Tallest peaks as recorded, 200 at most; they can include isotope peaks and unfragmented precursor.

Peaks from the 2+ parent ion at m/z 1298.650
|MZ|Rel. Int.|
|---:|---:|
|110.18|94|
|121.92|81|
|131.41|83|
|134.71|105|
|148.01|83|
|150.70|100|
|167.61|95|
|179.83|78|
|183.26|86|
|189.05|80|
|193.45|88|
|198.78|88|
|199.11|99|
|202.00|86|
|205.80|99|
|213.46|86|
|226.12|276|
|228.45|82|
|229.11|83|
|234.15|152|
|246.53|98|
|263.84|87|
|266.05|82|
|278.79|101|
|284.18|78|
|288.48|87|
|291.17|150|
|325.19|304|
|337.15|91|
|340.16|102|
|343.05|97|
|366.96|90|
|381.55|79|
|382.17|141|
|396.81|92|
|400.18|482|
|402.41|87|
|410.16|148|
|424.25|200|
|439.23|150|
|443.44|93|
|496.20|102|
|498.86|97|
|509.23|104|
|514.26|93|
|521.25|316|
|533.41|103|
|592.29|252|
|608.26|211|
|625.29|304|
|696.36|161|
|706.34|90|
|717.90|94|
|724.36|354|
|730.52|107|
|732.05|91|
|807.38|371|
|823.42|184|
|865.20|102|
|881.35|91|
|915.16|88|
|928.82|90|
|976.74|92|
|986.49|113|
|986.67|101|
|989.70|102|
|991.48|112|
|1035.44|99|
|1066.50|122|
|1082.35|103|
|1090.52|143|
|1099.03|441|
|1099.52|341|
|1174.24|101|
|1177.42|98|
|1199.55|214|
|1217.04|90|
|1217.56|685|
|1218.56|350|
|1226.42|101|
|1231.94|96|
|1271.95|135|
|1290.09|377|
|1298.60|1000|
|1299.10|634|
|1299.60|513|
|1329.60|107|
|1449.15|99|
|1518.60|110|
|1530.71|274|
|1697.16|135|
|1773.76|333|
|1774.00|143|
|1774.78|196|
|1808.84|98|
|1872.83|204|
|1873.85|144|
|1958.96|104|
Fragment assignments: 234.15 = y2 +SK | 291.17 = y3 +G | 521.25 = y5 +TE | 592.29 = y6 +A | 807.38 = y8 +SQ | 986.49 = y20 2+ | 199.11 = b2 +PT | 400.18 = b4 +SN | 625.29 = b6 +PQ | 724.36 = b7 +V | 823.42 = b8 +V | 1066.50 = b10 +NE | 1090.52 = y22-NH3 2+ | 382.17 = b4-H2O | 608.26 = b6-NH3 | 706.34 = b7-H2O | 696.36 = a7 | 325.19 = internal-PQV | 340.16 = internal-NPQ | 424.25 = internal-PQVV | 439.23 = internal-NPQV
Match: PTSNPQVVNEGGAKPELASQATEGSK
Confidence: 90%
Mods: none
Formula: C108H178N32O42
Theoretical neutral mass: 2595.2776 Da
Explained intensity: 27%
Bond coverage: 11 of 25
Source protein: THUMP domain-containing protein 1 (THUMPD1, Q9NXG2)
Protein's organism: Homo sapiens
Observed mass: 2595.285 Da

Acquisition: Taxonomy: Homo sapiens. Recorded for this sample: clinical group: histologically normal; time: adult; material: CD8+ T cells; extract: basic reversed-phase peptide fractionation; method: basic reversed-phase fractionation, LTQ Orbitrap Elite; fraction: 21. Peptides were produced with trypsin as the protease. Note that fragmentation was by HCD.